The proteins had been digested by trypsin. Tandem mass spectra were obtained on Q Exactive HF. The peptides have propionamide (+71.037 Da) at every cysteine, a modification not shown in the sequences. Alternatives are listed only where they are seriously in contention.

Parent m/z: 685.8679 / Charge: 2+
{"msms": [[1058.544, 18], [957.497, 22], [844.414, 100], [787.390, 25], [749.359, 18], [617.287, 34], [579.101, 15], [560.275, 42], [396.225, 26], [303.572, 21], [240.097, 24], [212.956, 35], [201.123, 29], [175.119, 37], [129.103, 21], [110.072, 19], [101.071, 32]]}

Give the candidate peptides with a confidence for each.
  LAQTLGGLSPEER (confidence 99%)

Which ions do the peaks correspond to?
175.119 y(1), 617.287 y(5), 787.390 y(7), 844.414 y(8), 957.497 y(9), 1058.544 y(10), 396.225 b(4)-H2O, 201.123 internal-LS, 101.071 imm Q